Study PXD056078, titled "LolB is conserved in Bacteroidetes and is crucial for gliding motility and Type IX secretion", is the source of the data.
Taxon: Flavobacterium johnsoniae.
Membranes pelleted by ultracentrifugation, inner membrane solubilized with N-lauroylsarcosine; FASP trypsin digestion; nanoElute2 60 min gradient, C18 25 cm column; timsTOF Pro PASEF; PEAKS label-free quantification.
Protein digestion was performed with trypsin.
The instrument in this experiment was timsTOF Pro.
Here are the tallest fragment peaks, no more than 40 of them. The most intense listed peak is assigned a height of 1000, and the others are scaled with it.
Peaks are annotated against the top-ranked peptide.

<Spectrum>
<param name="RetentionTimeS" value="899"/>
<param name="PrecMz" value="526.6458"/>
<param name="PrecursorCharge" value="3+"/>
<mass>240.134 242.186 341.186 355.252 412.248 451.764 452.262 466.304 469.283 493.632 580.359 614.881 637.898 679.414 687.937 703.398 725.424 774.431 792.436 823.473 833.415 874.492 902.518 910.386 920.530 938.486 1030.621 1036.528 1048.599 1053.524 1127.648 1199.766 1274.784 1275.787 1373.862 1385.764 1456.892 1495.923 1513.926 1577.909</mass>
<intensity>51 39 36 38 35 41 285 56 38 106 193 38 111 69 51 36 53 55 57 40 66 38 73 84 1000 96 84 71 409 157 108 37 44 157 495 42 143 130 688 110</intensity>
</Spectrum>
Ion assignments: 452.262 [y4]; 580.359 [y5 +K]; 679.414 [y6 +V]; 823.473 [y8 +GS]; 412.248 [y8 2+]; 920.530 [y9 +P]; 1274.784 [y12 +IIK]; 637.898 [y12 2+]; 1373.862 [y13 +V]; 902.518 [y9-H2O]; 451.764 [y9-H2O 2+]; 1030.621 [y10-H2O]; 1456.892 [y14-CH4SO]; 240.134 [b3-CH4SO]; 466.304 [b5-CH4SO]; 1577.909 [precursor]; 242.186 [internal IK]
Match: GM[Oxidation]VIIKPGSVKPHAK (near certain, 99%)
Modified residues: oxidation on M2
Elemental formula: C71H124N20O18S
Bond coverage: 7 of 14
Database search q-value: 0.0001
Protein match: Elongation factor Tu (tuf, A5FIJ9)
Species: Flavobacterium johnsoniae